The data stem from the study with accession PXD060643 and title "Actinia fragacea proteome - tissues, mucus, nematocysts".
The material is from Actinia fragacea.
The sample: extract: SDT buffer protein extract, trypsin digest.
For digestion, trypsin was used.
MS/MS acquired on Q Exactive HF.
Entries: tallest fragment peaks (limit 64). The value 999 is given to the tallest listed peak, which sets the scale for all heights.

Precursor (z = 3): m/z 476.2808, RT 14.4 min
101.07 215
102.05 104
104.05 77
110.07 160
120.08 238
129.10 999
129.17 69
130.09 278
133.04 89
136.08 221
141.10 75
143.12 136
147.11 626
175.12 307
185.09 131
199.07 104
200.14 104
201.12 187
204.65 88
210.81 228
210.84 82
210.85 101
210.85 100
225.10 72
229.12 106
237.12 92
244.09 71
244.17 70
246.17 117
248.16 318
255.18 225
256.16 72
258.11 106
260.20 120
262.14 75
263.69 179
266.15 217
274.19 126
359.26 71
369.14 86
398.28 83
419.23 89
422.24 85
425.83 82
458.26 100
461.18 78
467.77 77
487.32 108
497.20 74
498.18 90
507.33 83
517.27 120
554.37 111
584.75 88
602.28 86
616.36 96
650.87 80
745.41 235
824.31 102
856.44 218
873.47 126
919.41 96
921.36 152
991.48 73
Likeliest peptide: KKPSIQEEQVIK
Chance of being right: 99%
Modifications: none
Precursor error: +1.0 ppm
Intensity explained: 36%
Backbone bonds with an ion: 8 of 11
Observed mass: 1425.821 Da
Stretches of unproven order: P3-I5
Ion assignments: 101.07 is imm. Q | 102.05 is imm. E | 129.10 is b2²⁺ | 130.09 is y1-NH3 | 147.11 is y1 | 244.17 is y4²⁺ | 260.20 is y2 | 359.26 is y3 | 487.32 is y4 | 554.37 is b5 | 616.36 is y5 | 745.41 is y6 | 856.44 is y7-NH3 | 873.47 is y7